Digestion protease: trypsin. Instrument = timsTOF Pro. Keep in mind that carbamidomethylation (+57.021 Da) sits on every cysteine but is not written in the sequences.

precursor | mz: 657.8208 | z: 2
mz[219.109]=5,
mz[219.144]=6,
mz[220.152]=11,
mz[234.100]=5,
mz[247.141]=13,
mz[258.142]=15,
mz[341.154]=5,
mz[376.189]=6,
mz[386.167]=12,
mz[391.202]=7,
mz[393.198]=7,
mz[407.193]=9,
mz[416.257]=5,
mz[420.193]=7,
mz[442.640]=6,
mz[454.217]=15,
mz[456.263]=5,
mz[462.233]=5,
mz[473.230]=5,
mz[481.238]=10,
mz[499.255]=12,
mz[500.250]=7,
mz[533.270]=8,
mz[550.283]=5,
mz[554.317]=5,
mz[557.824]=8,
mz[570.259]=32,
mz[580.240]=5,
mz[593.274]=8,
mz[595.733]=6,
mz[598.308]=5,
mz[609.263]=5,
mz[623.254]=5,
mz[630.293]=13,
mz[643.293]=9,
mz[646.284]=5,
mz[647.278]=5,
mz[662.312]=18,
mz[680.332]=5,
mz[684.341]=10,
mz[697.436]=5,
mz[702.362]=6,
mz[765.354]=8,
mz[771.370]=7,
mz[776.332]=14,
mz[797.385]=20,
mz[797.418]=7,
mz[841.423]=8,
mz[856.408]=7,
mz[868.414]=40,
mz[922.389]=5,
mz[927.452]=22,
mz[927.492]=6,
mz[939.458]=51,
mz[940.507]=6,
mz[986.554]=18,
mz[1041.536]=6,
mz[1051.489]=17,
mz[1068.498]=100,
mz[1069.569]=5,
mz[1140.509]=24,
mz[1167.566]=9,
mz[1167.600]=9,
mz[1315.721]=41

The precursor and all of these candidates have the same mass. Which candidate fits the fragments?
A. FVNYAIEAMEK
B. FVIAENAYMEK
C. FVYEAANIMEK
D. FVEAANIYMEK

FVEAANIYMEK (D). In terms of matched b and y ions, the counts are 4 for A, 5 for B, 4 for C and 9 for D.

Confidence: 0.99
Assignments:
m/z 247.141: b2
m/z 258.142: y2-H2O
m/z 376.189: b3
m/z 386.167: int EAAN
m/z 407.193: y3
m/z 462.233: int ANIY
m/z 500.250: b5-H2O
m/z 570.259: y4
m/z 797.385: y6
m/z 868.414: y7
m/z 939.458: y8
m/z 1051.489: y9-NH3
m/z 1068.498: y9
m/z 1167.566: y10